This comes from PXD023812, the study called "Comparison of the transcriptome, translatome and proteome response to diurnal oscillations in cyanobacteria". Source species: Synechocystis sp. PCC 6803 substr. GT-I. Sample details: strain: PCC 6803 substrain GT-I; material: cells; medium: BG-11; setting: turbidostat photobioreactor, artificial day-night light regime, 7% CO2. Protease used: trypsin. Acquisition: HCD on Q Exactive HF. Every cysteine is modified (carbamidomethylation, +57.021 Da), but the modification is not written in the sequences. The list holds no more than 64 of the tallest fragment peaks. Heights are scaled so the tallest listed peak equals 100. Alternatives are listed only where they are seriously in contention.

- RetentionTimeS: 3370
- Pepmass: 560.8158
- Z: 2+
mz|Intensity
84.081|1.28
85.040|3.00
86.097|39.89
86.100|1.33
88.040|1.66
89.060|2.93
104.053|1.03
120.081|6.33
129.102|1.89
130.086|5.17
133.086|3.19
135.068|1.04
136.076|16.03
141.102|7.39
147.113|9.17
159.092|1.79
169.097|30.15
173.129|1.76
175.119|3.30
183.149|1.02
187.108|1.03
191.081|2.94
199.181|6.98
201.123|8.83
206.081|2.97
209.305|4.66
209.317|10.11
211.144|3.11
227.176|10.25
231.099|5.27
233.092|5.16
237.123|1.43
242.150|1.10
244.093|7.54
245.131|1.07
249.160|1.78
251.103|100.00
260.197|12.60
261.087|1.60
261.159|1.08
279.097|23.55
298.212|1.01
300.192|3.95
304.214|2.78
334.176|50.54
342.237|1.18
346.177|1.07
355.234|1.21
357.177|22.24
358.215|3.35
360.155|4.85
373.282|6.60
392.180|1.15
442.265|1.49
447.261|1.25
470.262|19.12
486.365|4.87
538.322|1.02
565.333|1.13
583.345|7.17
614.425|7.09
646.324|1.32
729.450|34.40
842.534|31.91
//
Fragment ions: y1 = 147.113 | y2 = 260.197 | y3 = 373.282 | y4 = 486.365 | y5 = 614.425 | y6 = 729.450 | y7 = 842.534 | b2 = 279.097 | b3 = 392.180 | y1-H2O = 129.102 | y1-NH3 = 130.086 | b2-H2O = 261.087 | a1 = 88.040 | a2 = 251.103 | internal LI-CO = 199.181 | internal LI = 227.176 | internal QL = 242.150 | internal DQ = 244.093 | internal QLI = 355.234 | internal IDQ = 357.177 | internal IDQL = 470.262 | K-NH3 immonium = 84.081 | L/I immonium = 86.097 | Y immonium = 136.076
Ranking:
- DYIDQLILK - very high
Modified residues: none | Formula: C52H85N11O16 | Intensity explained: 65% | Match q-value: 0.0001 | Taxon: Synechocystis sp. | Measured neutral mass: 1119.617 Da